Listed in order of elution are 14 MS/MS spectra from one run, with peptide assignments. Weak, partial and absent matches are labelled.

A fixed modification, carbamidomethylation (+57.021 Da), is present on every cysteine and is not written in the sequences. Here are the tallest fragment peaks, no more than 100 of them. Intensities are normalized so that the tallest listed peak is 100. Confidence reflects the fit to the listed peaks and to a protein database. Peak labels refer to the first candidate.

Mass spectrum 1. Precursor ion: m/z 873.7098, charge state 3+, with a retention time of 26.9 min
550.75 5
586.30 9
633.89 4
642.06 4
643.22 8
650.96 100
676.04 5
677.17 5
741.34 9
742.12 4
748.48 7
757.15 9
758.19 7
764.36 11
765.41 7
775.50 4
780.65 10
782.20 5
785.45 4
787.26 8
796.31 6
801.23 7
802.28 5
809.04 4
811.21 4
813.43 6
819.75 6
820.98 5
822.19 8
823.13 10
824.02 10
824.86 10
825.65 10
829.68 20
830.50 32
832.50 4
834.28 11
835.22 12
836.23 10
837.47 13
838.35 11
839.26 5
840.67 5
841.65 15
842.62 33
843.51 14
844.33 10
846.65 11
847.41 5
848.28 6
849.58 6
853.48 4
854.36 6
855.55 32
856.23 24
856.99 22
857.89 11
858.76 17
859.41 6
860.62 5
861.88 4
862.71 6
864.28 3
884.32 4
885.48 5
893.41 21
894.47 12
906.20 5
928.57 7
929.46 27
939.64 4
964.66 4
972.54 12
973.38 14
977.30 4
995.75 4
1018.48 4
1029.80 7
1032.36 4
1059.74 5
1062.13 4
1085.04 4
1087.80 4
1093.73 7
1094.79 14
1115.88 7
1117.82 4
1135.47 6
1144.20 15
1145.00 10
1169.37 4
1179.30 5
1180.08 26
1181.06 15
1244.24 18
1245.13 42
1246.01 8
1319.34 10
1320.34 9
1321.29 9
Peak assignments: b13^2+ 650.96, b18^2+ 893.41, b26^2+ 1244.24, b24^2+ 1144.20, b20^2+ 972.54, y9 834.28, b12^2+ 586.30, b9 928.57
Peptide: KGDKPEGESGDAEPMDAAASNGATAEN - firm
Mass error: +1.4 ppm
Matched intensity: 19%
Bonds covered: 7 of 26

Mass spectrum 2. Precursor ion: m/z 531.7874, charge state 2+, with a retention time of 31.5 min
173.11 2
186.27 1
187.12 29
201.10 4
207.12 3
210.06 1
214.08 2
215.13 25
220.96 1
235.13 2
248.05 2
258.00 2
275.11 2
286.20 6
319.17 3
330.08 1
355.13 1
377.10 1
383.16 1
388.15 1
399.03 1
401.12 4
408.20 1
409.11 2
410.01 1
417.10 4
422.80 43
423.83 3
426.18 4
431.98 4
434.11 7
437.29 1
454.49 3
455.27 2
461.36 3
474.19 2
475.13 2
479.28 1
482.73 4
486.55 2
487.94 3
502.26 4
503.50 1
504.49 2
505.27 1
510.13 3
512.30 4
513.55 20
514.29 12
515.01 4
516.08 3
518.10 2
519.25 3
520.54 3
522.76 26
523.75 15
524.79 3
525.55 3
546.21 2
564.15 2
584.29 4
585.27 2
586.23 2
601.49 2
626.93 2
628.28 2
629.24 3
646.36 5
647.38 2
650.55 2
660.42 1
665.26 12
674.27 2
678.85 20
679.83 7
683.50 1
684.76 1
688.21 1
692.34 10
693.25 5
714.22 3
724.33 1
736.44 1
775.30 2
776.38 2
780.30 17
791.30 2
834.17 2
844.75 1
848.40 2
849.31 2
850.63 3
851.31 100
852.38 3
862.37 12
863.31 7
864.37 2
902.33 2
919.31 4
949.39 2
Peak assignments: y8-H2O^2+ 422.80, p-H2O^2+ 522.76, y8 862.37, y8 isotope 863.31, y4 434.11, y6 646.36, b2 201.10, b5-H2O 512.30, y3 319.17, y7 775.30, y9 949.39, y6 isotope 647.38
Peptide: LSSELVDATK - fair

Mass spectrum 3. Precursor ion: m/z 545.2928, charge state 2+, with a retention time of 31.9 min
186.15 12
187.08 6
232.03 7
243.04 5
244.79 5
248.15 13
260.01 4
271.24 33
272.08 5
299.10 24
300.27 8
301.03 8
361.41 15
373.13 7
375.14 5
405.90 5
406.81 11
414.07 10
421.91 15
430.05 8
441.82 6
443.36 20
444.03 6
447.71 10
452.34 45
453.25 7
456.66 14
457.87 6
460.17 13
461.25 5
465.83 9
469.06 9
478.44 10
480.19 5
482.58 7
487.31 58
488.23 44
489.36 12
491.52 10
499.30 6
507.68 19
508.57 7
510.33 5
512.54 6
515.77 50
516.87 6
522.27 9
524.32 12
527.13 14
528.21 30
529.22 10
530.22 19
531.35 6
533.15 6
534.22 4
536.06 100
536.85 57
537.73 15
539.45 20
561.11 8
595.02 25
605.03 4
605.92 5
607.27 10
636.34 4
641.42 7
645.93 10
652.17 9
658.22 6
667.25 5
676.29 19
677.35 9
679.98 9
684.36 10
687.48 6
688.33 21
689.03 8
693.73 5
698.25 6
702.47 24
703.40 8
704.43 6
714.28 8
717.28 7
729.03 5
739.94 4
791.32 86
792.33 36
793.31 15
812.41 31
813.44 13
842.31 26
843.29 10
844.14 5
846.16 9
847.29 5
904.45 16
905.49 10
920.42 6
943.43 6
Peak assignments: p-H2O^2+ 536.06, y7 791.32, y7 isotope 792.33, b9 842.31, b4 299.10, y6 676.29, y8 904.45, y4 460.17, y2 248.15, b3 186.15, b9 isotope 843.29, y8 isotope 905.49, b5 414.07, y6 isotope 677.35, y6-H2O 658.22, b10 943.43, y4 isotope 461.25
Peptide: GGAIDDTVITK - firm
Mass error: -0.3 ppm
Matched intensity: 28%
Bonds covered: 6 of 10

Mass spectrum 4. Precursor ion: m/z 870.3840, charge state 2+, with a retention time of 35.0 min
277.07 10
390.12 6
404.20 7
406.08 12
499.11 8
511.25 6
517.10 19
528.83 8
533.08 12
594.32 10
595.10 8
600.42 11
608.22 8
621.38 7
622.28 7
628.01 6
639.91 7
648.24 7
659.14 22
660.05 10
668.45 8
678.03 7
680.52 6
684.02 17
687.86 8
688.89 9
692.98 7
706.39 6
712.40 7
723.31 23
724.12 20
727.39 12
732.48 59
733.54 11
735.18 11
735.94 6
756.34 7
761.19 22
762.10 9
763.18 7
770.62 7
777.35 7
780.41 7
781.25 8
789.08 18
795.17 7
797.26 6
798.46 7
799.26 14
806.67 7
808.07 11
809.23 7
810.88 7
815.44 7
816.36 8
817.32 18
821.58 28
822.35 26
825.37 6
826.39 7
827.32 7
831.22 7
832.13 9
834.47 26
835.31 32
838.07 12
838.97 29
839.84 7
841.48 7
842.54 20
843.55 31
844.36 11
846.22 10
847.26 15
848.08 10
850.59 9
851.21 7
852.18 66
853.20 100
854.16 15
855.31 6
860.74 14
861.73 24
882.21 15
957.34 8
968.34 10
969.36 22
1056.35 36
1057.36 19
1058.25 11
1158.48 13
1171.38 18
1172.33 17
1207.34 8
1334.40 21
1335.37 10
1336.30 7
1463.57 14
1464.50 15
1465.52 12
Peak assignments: y12^2+ 732.48, y9 1056.35, y8 969.36, y11 1334.40, y9 isotope 1057.36, y10 1171.38, y7 882.21, y12 isotope 1464.50, y12 1463.57, y4 533.08, b3 406.08, y6 735.18, y11 isotope 1335.37, b2 277.07, y9^2+ 528.83, b10 1207.34, y5 648.24, y3 404.20
Peptide: YIEYDSSFSDEEKK - firm
Mass error: -2.3 ppm
Matched intensity: 22%
Bonds covered: 10 of 13

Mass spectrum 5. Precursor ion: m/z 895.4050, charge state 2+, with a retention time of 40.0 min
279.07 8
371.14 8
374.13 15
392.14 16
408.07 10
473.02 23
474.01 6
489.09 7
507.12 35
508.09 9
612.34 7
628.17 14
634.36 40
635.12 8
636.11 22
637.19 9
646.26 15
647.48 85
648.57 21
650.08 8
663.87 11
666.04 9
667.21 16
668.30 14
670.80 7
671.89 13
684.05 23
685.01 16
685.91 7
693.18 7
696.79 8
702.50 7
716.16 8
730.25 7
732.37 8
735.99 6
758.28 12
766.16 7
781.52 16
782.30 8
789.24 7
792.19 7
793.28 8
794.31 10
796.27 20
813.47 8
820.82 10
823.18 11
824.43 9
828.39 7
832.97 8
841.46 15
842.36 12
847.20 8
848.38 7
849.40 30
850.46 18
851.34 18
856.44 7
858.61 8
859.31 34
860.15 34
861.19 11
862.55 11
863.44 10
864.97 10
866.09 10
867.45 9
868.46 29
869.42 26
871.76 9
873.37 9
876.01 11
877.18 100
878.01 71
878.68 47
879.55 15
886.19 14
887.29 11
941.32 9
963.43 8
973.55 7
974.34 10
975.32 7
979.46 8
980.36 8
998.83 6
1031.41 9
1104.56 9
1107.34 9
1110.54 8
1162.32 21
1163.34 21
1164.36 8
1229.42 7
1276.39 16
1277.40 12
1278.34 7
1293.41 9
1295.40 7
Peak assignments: -
Peptide: none found

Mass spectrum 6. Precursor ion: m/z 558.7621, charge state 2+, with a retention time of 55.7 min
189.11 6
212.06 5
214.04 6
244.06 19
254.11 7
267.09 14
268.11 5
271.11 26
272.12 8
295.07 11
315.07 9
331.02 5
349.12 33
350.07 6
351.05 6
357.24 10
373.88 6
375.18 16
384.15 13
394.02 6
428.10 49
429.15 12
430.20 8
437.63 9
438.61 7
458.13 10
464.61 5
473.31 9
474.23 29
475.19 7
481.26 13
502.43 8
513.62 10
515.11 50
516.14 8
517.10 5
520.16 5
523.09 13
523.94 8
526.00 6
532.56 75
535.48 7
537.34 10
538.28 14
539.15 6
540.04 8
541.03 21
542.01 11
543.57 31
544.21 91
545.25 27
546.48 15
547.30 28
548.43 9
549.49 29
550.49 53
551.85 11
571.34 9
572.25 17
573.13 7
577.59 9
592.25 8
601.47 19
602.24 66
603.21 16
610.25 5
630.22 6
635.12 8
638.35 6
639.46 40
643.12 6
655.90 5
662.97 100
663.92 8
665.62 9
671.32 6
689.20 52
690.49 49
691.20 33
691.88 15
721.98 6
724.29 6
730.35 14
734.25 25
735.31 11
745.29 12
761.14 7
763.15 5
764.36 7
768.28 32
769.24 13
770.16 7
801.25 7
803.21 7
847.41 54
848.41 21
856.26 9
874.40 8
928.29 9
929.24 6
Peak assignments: -
Peptide: none found

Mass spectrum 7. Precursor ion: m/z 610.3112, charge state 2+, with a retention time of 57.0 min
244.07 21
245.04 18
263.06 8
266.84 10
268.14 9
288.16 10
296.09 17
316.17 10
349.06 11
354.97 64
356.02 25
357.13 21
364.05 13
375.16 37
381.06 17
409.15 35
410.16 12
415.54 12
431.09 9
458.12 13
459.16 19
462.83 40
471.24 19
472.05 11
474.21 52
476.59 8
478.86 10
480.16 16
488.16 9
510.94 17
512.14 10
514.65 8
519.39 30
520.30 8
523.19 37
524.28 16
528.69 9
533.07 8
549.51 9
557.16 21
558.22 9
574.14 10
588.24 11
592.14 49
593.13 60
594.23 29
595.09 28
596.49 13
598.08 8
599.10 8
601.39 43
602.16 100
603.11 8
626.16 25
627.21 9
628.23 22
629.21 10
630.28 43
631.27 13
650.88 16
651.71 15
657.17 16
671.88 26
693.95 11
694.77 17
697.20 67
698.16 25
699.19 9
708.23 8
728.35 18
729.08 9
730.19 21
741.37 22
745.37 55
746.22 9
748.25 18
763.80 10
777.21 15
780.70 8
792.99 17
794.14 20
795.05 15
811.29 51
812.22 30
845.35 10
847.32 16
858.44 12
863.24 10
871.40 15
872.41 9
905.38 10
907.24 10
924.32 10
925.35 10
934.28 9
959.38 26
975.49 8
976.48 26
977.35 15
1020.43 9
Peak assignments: p-NH3^2+ 602.16, y6 697.20, y7 811.29, p-H2O^2+ 601.39, y8^2+ 462.83, b5 523.19, b4 409.15, y9^2+ 519.39, y7 isotope 812.22, y5 626.16, y6 isotope 698.16, b3 296.09, b5 isotope 524.28, b8 871.40, b4 isotope 410.16, y3 349.06, y8 924.32, y4 512.14, y9-NH3 1020.43, y5 isotope 627.21, b8 isotope 872.41, a3 268.14, b7 708.23
Peptide: [-17.0265]-QAILNANYMAK - fair

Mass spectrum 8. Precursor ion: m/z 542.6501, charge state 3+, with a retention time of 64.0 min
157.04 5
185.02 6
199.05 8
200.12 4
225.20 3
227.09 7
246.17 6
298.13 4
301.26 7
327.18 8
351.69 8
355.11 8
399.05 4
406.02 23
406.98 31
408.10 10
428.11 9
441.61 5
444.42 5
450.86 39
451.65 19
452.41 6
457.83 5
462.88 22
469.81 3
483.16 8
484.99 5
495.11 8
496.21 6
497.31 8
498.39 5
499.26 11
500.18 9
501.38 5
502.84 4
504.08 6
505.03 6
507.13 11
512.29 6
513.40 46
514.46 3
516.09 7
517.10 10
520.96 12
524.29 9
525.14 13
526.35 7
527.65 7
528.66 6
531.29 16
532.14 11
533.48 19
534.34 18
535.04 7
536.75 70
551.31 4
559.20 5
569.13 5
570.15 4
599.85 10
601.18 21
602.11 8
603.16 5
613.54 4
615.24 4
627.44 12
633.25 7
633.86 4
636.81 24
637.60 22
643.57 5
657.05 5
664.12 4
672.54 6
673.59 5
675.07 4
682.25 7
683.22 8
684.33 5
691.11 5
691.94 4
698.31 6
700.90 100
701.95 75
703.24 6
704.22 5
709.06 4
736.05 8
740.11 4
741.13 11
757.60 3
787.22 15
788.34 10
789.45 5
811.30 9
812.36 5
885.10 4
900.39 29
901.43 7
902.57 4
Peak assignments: p-H2O^3+ 536.75, b9^2+ 513.40, y11^2+ 636.81, b8^2+ 462.88, y5 601.18, y11-H2O^2+ 627.44, b7 811.30, y6^2+ 351.69, y5 isotope 602.11, a3 327.18, y2 246.17, b6 698.31, b7 isotope 812.36
Peptide: KLIDLDLLTPEEVK - fair

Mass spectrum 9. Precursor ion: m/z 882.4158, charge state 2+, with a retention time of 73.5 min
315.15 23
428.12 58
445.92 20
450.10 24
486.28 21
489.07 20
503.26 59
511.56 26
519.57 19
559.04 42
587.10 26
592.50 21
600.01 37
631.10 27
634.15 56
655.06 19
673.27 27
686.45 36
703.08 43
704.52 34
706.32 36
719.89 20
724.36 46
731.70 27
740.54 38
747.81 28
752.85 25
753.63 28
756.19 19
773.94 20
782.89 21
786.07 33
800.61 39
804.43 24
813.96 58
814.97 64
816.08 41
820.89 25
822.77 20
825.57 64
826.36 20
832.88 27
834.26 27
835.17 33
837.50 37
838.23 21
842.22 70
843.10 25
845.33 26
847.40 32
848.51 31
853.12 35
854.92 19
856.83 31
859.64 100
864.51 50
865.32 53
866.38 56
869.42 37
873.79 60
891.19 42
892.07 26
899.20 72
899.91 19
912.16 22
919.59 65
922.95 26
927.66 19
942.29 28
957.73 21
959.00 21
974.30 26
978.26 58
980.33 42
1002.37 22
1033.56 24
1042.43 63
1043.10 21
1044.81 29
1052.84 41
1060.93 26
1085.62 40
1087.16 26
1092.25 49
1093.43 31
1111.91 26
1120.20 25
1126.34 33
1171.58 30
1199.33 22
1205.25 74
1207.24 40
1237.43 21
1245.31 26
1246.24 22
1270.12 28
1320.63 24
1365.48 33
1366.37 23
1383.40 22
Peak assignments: -
Peptide: no peptide assigned

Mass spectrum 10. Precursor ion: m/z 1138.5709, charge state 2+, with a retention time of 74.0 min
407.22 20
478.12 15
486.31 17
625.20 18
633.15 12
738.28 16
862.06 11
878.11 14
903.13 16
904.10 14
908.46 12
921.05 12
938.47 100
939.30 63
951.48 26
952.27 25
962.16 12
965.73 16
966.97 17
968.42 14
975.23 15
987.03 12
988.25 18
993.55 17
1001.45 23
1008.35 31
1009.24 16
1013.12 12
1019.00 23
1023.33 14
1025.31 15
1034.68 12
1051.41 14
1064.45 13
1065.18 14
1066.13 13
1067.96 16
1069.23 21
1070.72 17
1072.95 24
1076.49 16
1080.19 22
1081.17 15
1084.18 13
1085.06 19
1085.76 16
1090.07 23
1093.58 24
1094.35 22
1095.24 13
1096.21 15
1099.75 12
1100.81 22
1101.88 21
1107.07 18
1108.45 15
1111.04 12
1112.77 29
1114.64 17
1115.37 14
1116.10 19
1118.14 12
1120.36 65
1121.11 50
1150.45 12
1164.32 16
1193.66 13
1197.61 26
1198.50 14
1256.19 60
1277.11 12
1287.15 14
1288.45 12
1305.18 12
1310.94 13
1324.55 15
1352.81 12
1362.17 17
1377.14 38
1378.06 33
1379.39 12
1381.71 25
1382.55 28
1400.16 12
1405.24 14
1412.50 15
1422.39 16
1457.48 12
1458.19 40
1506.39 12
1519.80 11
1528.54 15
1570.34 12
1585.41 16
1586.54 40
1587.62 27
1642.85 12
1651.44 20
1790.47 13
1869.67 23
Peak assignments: y8 938.47, b12-NH3 1120.36, y8 isotope 939.30, y9-NH3 1008.35, y13 1381.71, b19 1869.67, y3 407.22, y5 625.20, y6 738.28, y14 1528.54, y4 478.12, y12 1324.55, y9 1025.31
Peptide: AALSNSFGFGGQNSSIIFAPYK - fair

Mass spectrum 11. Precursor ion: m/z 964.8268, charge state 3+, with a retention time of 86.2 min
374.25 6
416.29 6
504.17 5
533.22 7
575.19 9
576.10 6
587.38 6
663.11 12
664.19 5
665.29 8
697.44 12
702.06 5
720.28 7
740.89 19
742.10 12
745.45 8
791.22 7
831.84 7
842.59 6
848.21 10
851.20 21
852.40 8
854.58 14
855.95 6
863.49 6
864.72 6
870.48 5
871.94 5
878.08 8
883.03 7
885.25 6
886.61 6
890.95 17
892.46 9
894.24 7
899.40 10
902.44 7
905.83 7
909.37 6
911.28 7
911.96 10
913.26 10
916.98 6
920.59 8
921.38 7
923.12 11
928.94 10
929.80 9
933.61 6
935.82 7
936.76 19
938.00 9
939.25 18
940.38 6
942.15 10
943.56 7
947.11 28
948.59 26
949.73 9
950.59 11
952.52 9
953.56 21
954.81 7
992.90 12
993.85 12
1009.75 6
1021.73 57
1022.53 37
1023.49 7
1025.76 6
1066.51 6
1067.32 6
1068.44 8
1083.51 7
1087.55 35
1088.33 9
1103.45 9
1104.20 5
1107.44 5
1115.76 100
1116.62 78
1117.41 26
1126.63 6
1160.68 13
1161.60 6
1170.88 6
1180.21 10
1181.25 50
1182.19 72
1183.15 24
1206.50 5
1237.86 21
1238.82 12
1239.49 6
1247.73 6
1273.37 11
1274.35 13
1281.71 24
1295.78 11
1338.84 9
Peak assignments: y21^2+ 1115.76, y19^2+ 1021.73, y22^2+ 1181.25, y20^2+ 1087.55, b8 851.20, y23^2+ 1237.86, y14^2+ 740.89, y10-H2O 1160.68, y18^2+ 992.90, y13^2+ 697.44, y24^2+ 1273.37, y17^2+ 911.96, y25^3+ 892.46, b7 720.28, y3 374.25, y10-H2O isotope 1161.60
Peptide: FAEALMGMGYELVSGGTENHLVLVNLK - firm
Mass error: +0.8 ppm
Matched intensity: 29%
Bonds covered: 12 of 26

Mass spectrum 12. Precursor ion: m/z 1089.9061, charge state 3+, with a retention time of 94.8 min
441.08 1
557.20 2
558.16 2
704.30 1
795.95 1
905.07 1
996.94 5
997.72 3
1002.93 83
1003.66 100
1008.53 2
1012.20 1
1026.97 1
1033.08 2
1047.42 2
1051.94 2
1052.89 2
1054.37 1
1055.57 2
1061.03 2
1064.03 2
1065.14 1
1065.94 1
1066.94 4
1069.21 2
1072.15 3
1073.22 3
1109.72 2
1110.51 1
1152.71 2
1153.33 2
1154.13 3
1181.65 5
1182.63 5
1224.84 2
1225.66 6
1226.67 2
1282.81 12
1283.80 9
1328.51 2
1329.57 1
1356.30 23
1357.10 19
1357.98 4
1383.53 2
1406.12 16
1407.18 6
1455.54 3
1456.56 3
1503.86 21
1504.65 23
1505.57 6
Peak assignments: y27^3+ 1002.93, y24^2+ 1356.30, y27^2+ 1503.86, y25^2+ 1406.12, y23^2+ 1282.81, y26^2+ 1455.54, y28^3+ 1051.94
Peptide: NFPVVFDSGSSYTYLASRPYQTLISLITK - good
Mass error: +3.1 ppm
Matched intensity: 39%
Bonds covered: 6 of 28

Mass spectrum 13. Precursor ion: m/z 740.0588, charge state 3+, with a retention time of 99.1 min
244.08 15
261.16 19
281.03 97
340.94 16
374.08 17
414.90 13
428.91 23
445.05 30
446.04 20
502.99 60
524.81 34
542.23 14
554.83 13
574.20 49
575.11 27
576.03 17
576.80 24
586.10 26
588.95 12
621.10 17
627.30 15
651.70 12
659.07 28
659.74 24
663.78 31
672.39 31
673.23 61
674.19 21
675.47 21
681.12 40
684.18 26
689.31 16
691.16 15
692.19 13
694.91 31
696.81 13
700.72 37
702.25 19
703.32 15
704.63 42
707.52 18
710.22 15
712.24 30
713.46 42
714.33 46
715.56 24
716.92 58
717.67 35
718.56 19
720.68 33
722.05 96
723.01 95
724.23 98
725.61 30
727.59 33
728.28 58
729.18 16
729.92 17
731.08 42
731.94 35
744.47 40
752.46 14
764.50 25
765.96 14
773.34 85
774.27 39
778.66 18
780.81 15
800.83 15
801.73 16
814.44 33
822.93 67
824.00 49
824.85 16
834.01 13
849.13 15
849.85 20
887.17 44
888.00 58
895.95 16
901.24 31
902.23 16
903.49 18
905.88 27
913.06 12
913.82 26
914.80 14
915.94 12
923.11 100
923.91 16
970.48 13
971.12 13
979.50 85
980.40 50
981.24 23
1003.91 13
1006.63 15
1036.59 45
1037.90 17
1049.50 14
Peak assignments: b17^2+ 923.11, b18^2+ 979.50, b14^2+ 773.34, b15^2+ 822.93, y6 673.23, b13^2+ 716.92, y5 574.20, b19^2+ 1036.59, b11^2+ 586.10, y6 isotope 674.19, y2 261.16, y3 374.08, y12^2+ 689.31
Peptide: ANALDKVESELFDLVEAINK - good
Mass error: +0.8 ppm
Matched intensity: 21%
Bonds covered: 8 of 19

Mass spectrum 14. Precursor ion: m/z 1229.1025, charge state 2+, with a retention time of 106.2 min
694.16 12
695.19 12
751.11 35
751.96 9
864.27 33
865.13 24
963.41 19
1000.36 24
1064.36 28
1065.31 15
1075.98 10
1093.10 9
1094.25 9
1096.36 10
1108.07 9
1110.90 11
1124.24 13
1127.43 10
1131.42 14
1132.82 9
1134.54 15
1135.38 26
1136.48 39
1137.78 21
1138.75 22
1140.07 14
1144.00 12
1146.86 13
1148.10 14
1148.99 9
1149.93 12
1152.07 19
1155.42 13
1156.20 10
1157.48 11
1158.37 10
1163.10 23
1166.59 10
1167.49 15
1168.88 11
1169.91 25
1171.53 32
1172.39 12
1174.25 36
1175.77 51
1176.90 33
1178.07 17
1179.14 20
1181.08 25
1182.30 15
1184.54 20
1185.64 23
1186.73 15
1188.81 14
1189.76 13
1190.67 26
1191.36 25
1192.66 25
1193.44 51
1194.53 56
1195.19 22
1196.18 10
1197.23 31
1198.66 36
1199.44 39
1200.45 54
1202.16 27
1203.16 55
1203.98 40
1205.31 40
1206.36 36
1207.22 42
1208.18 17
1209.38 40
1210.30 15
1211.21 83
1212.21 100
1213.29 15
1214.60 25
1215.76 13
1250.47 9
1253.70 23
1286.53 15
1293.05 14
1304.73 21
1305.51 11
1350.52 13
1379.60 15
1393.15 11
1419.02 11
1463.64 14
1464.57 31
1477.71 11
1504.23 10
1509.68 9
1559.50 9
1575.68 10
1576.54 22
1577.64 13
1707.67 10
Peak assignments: b10 1209.38, y7 751.11, y8 864.27, y10 1064.36, y11 1135.38, b10-H2O 1191.36, y15 or b14-NH3 1576.54, y9 963.41, b10 isotope 1210.30, y10 isotope 1065.31, y14 1463.64, y6 694.16, b14-H2O 1575.68, y7 isotope 751.96
Peptide: EQMIDTYLNTLATVLGSMEEAK - fair

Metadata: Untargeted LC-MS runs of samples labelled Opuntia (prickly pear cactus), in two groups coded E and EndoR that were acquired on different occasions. The proteins underwent trypsin digestion. These are CID spectra. Fragments were measured at unit resolution, so match them within 0.5 m/z.